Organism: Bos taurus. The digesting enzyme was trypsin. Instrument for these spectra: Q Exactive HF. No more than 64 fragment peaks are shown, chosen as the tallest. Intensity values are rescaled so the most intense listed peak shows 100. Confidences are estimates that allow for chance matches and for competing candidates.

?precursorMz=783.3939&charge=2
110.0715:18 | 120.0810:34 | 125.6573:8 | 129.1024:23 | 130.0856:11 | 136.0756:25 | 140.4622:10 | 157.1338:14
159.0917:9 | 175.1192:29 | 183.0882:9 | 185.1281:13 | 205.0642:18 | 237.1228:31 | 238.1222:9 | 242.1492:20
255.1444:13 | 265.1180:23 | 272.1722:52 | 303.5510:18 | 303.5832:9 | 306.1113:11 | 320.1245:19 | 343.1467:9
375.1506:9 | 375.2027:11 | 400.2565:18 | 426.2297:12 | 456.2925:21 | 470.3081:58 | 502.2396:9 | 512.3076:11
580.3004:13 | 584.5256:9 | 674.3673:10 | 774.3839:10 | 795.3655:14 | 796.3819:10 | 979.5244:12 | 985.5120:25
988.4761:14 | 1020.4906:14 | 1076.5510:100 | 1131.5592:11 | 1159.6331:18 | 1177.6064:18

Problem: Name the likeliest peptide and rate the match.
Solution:
#1 ALGM[Oxidation]TPSAFW[Dioxidation]ALPR (90%)

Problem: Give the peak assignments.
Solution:
120.0810 → immonium F
157.1338 → a2+
159.0917 → immonium W
175.1192 → y1+
185.1281 → b2+
205.0642 → internal GM[Oxidation]
242.1492 → b3+
255.1444 → y2-NH3+
272.1722 → y2+
306.1113 → internal GM[Oxidation]T
456.2925 → y4+
580.3004 → y10-H2O++
674.3673 → y5+
774.3839 → precursor-H2O++
1076.5510 → y9+
1177.6064 → y10+